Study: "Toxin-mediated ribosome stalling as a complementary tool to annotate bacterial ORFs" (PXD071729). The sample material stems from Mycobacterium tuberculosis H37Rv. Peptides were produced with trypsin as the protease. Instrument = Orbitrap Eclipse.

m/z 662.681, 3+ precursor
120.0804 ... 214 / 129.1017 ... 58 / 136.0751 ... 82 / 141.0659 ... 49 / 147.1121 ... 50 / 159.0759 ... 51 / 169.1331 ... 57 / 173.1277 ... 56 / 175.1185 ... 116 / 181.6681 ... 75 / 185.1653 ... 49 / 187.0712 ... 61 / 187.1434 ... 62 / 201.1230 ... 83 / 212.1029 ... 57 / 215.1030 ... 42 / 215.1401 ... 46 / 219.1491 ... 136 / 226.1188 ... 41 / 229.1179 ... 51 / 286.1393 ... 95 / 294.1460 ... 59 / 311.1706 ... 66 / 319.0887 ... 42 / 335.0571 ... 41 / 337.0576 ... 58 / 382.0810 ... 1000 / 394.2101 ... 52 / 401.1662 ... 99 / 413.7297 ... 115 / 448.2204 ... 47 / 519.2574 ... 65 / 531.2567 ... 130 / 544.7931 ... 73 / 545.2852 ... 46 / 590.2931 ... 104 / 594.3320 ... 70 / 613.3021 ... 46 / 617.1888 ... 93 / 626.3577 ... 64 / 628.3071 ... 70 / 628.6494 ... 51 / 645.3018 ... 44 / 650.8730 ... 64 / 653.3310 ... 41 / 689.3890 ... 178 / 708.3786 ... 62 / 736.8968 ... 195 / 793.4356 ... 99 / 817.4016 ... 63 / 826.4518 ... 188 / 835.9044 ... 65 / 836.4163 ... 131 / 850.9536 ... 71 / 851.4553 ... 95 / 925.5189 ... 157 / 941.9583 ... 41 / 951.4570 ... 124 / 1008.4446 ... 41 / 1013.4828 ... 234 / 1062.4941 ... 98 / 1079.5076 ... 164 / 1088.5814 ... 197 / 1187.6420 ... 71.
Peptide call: ADVDLGDIVYVHGAVISSR
Est. probability: 99%
Modified residues: none; Molecular formula: C87H140N24O29; Monoisotopic mass: 1985.0218 Da; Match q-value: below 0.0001; Protein: Lysine--tRNA ligase 1 (lysS1, P9WFU9); Protein's organism: Mycobacterium tuberculosis
Ion assignments: 136.0751 (Imm-Y), 159.0759 (a2), 175.1185 (y1), 187.0712 (b2), 286.1393 (b3), 401.1662 (b4), 413.7297 (y8++), 544.7931 (y10++), 594.3320 (y11++), 650.8730 (y12++), 689.3890 (y7), 708.3786 (y13++), 736.8968 (y14++), 793.4356 (y15++), 826.4518 (y8), 850.9536 (y16++), 851.4553 (y16++ iso1), 925.5189 (y9), 1088.5814 (y10), 1187.6420 (y11)
Probably mixed in: FVQDFVAAWDK (2+, m/z 663.33): 147.1121 (y1), 448.2204 (y3), 519.2574 (y4), 590.2931 (y5), 951.4570 (y8), 1079.5076 (y9)